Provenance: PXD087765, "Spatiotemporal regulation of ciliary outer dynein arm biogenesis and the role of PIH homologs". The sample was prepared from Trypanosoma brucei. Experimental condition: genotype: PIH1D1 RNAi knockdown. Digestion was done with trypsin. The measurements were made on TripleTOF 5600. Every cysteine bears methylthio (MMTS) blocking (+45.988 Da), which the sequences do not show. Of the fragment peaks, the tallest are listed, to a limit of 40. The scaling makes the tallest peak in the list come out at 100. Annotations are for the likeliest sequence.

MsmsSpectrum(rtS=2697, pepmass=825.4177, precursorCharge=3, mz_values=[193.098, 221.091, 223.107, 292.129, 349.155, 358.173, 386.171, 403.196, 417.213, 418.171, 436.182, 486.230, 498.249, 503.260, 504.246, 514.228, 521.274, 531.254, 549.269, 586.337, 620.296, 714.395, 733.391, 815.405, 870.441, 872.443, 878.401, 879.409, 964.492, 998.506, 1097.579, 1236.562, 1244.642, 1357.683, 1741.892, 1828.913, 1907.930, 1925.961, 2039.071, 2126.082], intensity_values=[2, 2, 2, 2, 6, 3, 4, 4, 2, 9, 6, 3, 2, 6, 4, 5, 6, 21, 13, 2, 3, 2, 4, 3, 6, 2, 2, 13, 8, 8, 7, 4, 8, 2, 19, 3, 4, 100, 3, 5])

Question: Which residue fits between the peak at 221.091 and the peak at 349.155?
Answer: The two peaks differ by 128.064; this matches glutamine (Q), residue mass 128.059.

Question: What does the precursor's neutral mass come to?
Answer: The expression (m/z − 1.00728) × 3 evaluates to 2473.231 Da.

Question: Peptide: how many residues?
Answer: Length: 23 residues.

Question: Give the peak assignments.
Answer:
y6: 620.296
y7 +L: 733.391
y8 +H: 870.441
y9 +Q: 998.506
y10 +V: 1097.579
y11 +F: 1244.642
y12 +L: 1357.683
y17: 1828.913
y18 +P: 1925.961
y19 +L: 2039.071
y20 +S: 2126.082
b2 +GY: 221.091
b3 +Q: 349.155
b4 +S: 436.182
b5 +L: 549.269
b16: 1741.892
y18-H2O: 1907.930
b4-H2O: 418.171
b5-H2O: 531.254
a2: 193.098
a5: 521.274
internal YQ: 292.129
internal PGTEL: 498.249

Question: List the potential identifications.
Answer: GYQSLPSPGTELFVQHLSESAAR (99%)

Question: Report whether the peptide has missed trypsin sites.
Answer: No missed sites.